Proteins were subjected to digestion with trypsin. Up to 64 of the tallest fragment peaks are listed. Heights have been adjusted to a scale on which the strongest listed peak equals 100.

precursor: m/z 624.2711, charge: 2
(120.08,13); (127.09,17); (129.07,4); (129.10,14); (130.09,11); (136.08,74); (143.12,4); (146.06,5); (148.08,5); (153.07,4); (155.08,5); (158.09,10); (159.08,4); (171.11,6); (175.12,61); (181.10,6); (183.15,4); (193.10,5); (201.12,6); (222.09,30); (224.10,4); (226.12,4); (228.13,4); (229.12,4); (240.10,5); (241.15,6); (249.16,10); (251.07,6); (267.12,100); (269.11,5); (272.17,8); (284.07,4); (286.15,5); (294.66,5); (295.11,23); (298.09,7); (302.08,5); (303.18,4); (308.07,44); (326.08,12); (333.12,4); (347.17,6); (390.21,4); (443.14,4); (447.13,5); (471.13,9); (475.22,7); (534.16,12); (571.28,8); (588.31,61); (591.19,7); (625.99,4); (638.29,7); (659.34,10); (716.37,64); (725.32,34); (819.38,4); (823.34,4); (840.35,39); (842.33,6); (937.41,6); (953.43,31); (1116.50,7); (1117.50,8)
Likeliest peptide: MYIDSYQGDR
Chance of being right: 99%
PTMs: none | Molecular formula: C53H78N14O19S | Error: -1.0 ppm | Backbone bonds with an ion: 8 of 9 | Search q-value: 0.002 | Protein match: phosphoglucomutase (alpha-D-glucose-1,6-bisphosphate-dependent) (PTSG_01381, F2U065) | Species: Salpingoeca rosetta | Stretches of unproven order: G8-D9
Explained peaks: {"136.08": "imm. Y", "158.09": "y1-NH3", "175.12": "y1", "201.12": "int ID-CO", "229.12": "int ID", "267.12": "a2", "295.11": "b2", "347.17": "y3", "475.22": "y4", "638.29": "y5", "725.32": "y6", "840.35": "y7", "953.43": "y8", "1116.50": "y9", "1117.50": "y9 13C"}